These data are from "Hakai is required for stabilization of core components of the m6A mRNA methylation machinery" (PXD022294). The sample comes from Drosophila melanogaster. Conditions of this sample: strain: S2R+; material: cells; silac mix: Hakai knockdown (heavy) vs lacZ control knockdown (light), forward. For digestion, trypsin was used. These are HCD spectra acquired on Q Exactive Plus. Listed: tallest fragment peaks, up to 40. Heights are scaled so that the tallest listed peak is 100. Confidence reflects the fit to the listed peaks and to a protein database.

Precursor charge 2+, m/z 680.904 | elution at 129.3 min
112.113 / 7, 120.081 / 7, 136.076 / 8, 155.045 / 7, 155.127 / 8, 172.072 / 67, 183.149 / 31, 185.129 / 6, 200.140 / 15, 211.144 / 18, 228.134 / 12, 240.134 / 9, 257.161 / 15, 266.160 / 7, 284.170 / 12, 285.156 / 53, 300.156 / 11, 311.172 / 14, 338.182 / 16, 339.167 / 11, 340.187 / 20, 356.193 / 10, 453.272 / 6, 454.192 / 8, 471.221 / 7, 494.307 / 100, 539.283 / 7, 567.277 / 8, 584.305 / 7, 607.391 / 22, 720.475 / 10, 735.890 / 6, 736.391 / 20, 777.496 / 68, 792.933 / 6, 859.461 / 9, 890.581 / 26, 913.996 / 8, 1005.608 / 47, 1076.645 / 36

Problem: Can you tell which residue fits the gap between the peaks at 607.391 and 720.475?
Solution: Spacing 113.084 -> leucine or isoleucine (L/I), residue mass 113.084.

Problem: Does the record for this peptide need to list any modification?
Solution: Yes (a heavy SILAC label on K13).

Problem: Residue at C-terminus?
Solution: The residue is lysine (K).

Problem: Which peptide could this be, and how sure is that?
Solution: {"GNLADLGLLPIEK(+8.01)": "high, 99%"}

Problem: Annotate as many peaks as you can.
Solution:
- y1 +K(+8.01), 155.127
- y2 +E, 284.170
- y4 +PI, 494.307
- y5 +L, 607.391
- y6 +L, 720.475
- y7 +G, 777.496
- y8 +L, 890.581
- y9 +D, 1005.608
- y10 +A, 1076.645
- b2 +GN, 172.072
- b3 +L, 285.156
- b4 +A, 356.193
- b5 +D, 471.221
- b6 +L, 584.305
- y2-H2O, 266.160
- b2-NH3, 155.045
- b4-H2O, 338.182
- b4-NH3, 339.167
- b5-NH3, 454.192
- b6-NH3, 567.277
- a3, 257.161
- int. LP-CO, 183.149
- int. LA, 185.129
- int. NL-CO, 200.140
- int. LP, 211.144
- int. NL, 228.134
- int. LAD, 300.156
- int. PIE, 340.187
- int. LPIE, 453.272

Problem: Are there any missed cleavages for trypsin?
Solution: No.

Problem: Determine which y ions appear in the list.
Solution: y1, y2, y4, y5, y6, y7, y8, y9 and y10.

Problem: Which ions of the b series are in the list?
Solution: b2, b3, b4, b5 and b6.

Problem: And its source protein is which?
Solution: RE07815p (Ugt317A1, Q9W228), residues 93 to 105.